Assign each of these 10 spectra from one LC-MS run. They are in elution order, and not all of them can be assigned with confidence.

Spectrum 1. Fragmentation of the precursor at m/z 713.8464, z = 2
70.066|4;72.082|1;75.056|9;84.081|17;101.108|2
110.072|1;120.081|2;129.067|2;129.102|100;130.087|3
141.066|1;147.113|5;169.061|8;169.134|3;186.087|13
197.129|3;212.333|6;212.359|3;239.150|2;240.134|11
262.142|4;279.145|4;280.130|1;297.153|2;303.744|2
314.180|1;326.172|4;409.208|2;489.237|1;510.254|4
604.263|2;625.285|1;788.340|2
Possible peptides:
#1 GQKPVEYDTFDK, 99%
Chemical formula: C64H95N15O22
Mass error: +0.4 ppm
Share of listed intensity explained: 78%
What each peak is: {"70.066": "immonium P", "72.082": "immonium V", "84.081": "immonium K-17", "101.108": "immonium K", "120.081": "immonium F", "129.102": "y1-18", "130.087": "y1-17", "147.113": "y1", "169.061": "b2-17", "186.087": "b2", "262.142": "y2", "297.153": "b3-17", "314.180": "b3", "326.172": "int. PVE", "409.208": "y3", "489.237": "int. PVEY", "510.254": "y4", "604.263": "int. PVEYD", "625.285": "y5", "788.340": "y6"}

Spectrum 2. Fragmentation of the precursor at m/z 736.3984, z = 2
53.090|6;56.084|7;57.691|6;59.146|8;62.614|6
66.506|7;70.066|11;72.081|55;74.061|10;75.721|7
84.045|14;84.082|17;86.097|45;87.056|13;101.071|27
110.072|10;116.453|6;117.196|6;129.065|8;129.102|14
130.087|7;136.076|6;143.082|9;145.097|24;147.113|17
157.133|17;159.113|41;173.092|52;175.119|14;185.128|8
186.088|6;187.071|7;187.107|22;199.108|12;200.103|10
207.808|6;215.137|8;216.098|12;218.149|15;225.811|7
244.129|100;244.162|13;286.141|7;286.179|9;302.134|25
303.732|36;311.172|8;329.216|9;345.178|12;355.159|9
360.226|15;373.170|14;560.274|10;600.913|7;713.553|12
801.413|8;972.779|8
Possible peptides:
#1 TAAITNVQNAQAAAK, 90%
Chemical formula: C61H106N20O22
Mass error: +2.2 ppm
Share of listed intensity explained: 49%
What each peak is: {"72.081": "immonium V", "74.061": "a1", "84.045": "immonium Q-17", "84.082": "immonium K-17", "86.097": "immonium L/I", "87.056": "immonium N", "101.071": "immonium Q", "129.102": "y1-18", "130.087": "y1-17", "145.097": "a2", "147.113": "y1", "173.092": "b2", "218.149": "y2", "244.129": "b3", "360.226": "y4", "801.413": "y8"}

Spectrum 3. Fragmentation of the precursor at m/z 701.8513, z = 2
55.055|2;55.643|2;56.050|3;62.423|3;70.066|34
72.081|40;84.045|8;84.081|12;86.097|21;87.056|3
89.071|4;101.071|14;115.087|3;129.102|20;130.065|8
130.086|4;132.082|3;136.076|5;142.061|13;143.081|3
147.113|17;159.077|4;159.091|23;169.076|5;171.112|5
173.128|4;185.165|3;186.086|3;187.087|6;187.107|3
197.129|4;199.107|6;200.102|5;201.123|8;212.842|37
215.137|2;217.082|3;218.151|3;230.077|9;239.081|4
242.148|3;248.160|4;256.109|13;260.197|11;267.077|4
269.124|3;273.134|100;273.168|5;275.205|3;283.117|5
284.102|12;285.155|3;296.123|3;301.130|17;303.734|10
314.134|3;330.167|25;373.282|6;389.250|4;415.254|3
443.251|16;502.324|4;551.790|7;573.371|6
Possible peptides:
#1 NWPTDTDALNKK, 90%
Chemical formula: C61H95N17O21
Mass error: -0.6 ppm
Share of listed intensity explained: 49%
What each peak is: {"70.066": "immonium P", "84.081": "immonium K-17", "86.097": "immonium L/I", "87.056": "a1", "129.102": "y1-18", "130.086": "y1-17", "147.113": "y1", "159.091": "immonium W", "171.112": "int. PT-28", "199.107": "int. PT", "217.082": "int. TD", "273.134": "a2", "275.205": "y2", "283.117": "b2-18", "284.102": "b2-17", "296.123": "int. PTD-18", "301.130": "b2", "314.134": "int. PTD", "389.250": "y3", "551.790": "y10(2+)", "573.371": "y5"}

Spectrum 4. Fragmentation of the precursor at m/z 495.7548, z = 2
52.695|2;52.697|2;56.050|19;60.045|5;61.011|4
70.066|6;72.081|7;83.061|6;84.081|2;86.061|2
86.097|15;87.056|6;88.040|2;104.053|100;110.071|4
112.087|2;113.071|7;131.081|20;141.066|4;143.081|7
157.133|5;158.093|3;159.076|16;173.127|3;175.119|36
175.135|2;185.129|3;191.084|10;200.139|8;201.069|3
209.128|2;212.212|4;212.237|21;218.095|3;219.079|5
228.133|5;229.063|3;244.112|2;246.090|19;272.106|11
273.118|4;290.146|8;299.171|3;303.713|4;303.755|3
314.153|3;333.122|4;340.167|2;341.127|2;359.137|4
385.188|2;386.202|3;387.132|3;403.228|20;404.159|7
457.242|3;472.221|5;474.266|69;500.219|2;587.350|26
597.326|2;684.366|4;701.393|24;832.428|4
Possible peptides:
#1 ASMNIALDR, 99%
Chemical formula: C40H71N13O14S
Mass error: -1.4 ppm
Share of listed intensity explained: 78%
What each peak is: {"60.045": "immonium S", "86.097": "immonium L/I", "87.056": "immonium N", "88.040": "immonium D", "104.053": "immonium M", "112.087": "immonium R-17", "131.081": "a2", "141.066": "b2-18", "157.133": "int. IA-28", "158.093": "y1-17", "159.076": "b2", "175.119": "y1", "185.129": "int. IA", "191.084": "int. SM-28", "200.139": "int. NI-28", "201.069": "int. SM-18", "218.095": "int. MN-28", "219.079": "int. SM", "228.133": "int. NI", "246.090": "int. MN", "272.106": "b3-18", "273.118": "y2-17", "290.146": "y2", "299.171": "int. NIA", "333.122": "int. SMN", "386.202": "y3-17", "387.132": "b4-17", "403.228": "y3", "404.159": "b4", "457.242": "y4-17", "474.266": "y4", "500.219": "b5-17", "587.350": "y5", "684.366": "y6-17", "701.393": "y6", "832.428": "y7"}

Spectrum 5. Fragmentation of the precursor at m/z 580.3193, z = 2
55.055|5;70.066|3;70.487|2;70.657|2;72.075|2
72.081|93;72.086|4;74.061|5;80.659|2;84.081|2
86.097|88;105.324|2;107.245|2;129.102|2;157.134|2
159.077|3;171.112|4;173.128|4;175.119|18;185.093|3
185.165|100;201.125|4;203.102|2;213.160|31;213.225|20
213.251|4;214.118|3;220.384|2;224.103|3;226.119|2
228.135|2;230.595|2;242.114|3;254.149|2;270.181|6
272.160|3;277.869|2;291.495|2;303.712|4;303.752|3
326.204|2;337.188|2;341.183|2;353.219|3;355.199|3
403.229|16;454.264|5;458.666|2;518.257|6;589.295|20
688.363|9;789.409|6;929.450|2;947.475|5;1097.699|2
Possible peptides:
#1 VLGTTVADLDR, 99%
Chemical formula: C49H86N14O18
Mass error: -0.3 ppm
Share of listed intensity explained: 82%
What each peak is: {"72.081": "immonium V", "74.061": "immonium T", "86.097": "immonium L/I", "159.077": "int. GT", "171.112": "int. LG", "173.128": "int. TV-28", "175.119": "y1", "185.093": "int. TT-18", "185.165": "a2", "201.125": "int. TV", "203.102": "int. TT", "213.160": "b2", "254.149": "int. LGT-18", "270.181": "b3", "272.160": "int. LGT", "353.219": "b4-18", "403.229": "y3", "454.264": "b5-18", "518.257": "y4", "589.295": "y5", "688.363": "y6", "789.409": "y7", "947.475": "y9"}

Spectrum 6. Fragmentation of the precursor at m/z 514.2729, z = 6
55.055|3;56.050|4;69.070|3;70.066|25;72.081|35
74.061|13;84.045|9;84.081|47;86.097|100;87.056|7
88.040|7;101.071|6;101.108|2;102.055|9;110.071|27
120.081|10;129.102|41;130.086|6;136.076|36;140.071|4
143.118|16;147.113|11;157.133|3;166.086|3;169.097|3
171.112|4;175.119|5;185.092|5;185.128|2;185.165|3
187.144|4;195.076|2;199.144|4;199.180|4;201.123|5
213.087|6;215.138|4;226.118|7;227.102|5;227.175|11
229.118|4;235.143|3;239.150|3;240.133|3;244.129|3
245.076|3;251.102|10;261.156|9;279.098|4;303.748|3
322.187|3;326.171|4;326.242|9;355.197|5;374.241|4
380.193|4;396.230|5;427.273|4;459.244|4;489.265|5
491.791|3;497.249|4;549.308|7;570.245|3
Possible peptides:
#1 KQGLNLHVYAGADHNHAAQKPEVLDINK, 60%
What each peak is: {"70.066": "immonium P", "72.081": "immonium V", "74.061": "y1(2+)", "84.045": "immonium E-18", "84.081": "immonium K-17", "86.097": "immonium L/I", "87.056": "immonium N", "88.040": "immonium D", "101.071": "immonium Q", "101.108": "a1", "102.055": "immonium E", "110.071": "immonium H", "120.081": "b2-18(2+)", "129.102": "y1-18", "130.086": "y1-17", "136.076": "immonium Y", "143.118": "int. GL-28", "147.113": "y1", "171.112": "int. GL", "201.123": "int. EV-28", "227.102": "int. PE", "229.118": "int. EV", "239.150": "b2-18", "240.133": "b2-17", "244.129": "y2-17", "261.156": "y2", "326.171": "int. PEV", "355.197": "int. KPE", "374.241": "y3", "396.230": "b7(2+)", "427.273": "b4", "489.265": "y4"}

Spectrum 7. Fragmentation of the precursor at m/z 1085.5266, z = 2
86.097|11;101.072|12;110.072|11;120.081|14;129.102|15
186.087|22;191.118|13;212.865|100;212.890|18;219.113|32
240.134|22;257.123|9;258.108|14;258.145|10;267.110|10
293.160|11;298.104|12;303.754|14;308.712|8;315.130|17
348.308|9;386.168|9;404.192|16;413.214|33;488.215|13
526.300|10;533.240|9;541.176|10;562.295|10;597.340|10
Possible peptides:
#1 FAGQELTYDGQSYLALHEK, 90%
Chemical formula: C98H144N24O32
Mass error: +0.4 ppm
Share of listed intensity explained: 46%
What each peak is: {"86.097": "immonium L/I", "101.072": "immonium Q", "110.072": "immonium H", "120.081": "immonium F", "129.102": "y1-18", "191.118": "a2", "219.113": "b2", "257.123": "int. AGQ", "258.145": "y2-18", "315.130": "int. GQE", "386.168": "int. AGQE", "404.192": "b4", "413.214": "y3", "526.300": "y4", "533.240": "b5", "597.340": "y5"}

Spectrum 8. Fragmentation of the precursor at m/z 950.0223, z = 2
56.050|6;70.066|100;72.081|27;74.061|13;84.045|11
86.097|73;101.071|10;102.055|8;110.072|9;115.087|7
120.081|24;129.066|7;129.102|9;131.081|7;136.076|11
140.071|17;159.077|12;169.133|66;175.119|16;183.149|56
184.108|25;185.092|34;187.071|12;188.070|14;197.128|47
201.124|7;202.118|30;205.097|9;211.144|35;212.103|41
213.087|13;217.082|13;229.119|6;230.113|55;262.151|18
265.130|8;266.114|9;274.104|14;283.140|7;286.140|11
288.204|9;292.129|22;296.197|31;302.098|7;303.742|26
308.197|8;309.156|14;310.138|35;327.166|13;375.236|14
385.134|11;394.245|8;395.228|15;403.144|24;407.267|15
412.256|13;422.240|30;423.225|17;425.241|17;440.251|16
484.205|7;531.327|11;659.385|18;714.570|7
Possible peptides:
#1 QTPLPVVETFQGAGVISR, 90%
Chemical formula: C85H139N23O26
Mass error: +2.0 ppm
Share of listed intensity explained: 71%
What each peak is: {"70.066": "immonium P", "72.081": "immonium V", "74.061": "immonium T", "84.045": "immonium E-18", "86.097": "immonium L/I", "101.071": "a1", "102.055": "immonium E", "120.081": "immonium F", "129.066": "int. GA", "169.133": "int. PV-28", "175.119": "y1", "183.149": "int. PL-28", "197.128": "int. PV", "201.124": "int. IS", "202.118": "a2", "211.144": "int. PL", "212.103": "b2-18", "213.087": "b2-17", "229.119": "int. VE", "230.113": "b2", "262.151": "y2", "296.197": "int. PVV", "308.197": "int. PLP", "309.156": "b3-18", "310.138": "b3-17", "327.166": "b3", "375.236": "y3", "407.267": "int. PLPV", "412.256": "a4", "422.240": "b4-18", "423.225": "b4-17", "425.241": "int. PVVE", "440.251": "b4", "531.327": "y5", "659.385": "y7"}

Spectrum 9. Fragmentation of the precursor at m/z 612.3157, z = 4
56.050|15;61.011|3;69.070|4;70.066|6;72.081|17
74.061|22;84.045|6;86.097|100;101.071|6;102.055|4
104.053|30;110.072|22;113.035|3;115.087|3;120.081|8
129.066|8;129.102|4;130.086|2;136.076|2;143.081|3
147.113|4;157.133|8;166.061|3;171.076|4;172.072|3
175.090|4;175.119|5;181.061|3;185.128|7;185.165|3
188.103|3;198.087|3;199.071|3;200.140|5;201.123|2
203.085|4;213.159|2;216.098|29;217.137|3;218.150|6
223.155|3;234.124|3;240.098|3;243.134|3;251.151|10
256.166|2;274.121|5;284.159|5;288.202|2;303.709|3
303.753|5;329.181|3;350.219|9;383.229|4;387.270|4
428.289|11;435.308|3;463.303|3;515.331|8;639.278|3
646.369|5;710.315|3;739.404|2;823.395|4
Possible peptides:
#1 ISDHDALAIMAALEQQSSHPLAK, 90%
Chemical formula: C105H172N30O35S
Mass error: +0.6 ppm
Share of listed intensity explained: 65%
What each peak is: {"70.066": "immonium P", "74.061": "y1(2+)", "84.045": "immonium E-18", "86.097": "immonium L/I", "101.071": "immonium Q", "102.055": "immonium E", "104.053": "immonium M", "110.072": "immonium H", "115.087": "int. AA-28", "129.102": "y1-18", "130.086": "y1-17", "143.081": "int. AA", "147.113": "y1", "157.133": "int. AL-28", "175.090": "int. MA-28", "185.128": "int. AL", "188.103": "int. QS-28", "198.087": "int. QS-18", "200.140": "y2-18", "201.123": "b2", "203.085": "int. MA", "216.098": "int. QS", "218.150": "y2", "243.134": "int. LE", "256.166": "int. ALA", "274.121": "int. MAA", "428.289": "y4", "639.278": "b6", "739.404": "y7", "823.395": "b8"}

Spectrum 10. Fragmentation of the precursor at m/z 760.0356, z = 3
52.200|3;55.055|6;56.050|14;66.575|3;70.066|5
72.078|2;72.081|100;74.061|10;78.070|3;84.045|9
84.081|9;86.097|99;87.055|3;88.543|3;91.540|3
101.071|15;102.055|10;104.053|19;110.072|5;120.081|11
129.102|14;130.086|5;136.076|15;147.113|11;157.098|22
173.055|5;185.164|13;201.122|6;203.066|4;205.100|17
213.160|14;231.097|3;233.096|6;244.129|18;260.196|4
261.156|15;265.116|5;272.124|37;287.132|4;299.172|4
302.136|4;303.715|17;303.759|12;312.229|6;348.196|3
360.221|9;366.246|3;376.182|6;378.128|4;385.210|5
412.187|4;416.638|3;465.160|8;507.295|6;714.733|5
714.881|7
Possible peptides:
#1 DGVISDFDITEAMLTYFVNK, 90%
Chemical formula: C103H156N22O34S
Mass error: -1.1 ppm
Share of listed intensity explained: 76%
What each peak is: {"72.081": "immonium V", "74.061": "y1(2+)", "84.045": "immonium E-18", "84.081": "immonium K-17", "86.097": "immonium L/I", "87.055": "immonium N", "102.055": "immonium E", "104.053": "immonium M", "120.081": "immonium F", "129.102": "y1-18", "130.086": "y1-17", "136.076": "immonium Y", "147.113": "y1", "157.098": "int. GV", "173.055": "b2", "185.164": "int. VI-28", "201.122": "int. IS", "203.066": "int. SD", "213.160": "int. VI", "231.097": "int. TE", "244.129": "a3", "261.156": "y2", "265.116": "int. TY", "272.124": "b3", "302.136": "int. TEA", "360.221": "y3", "378.128": "int. DFD", "385.210": "b4", "412.187": "int. TYF", "465.160": "int. SDFD", "507.295": "y4"}

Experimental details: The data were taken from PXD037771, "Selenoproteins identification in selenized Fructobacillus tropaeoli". Source organism: Fructobacillus tropaeoli. Experimental condition: strain: CRL 2034; material: cell-free extract; medium: MRSf; time: 24 h growth; extract: size-exclusion chromatography selenium peak fraction, trypsin digest. Digestion enzyme: trypsin. Mass spectrometer: Q Exactive HF. Fragmentation method: HCD.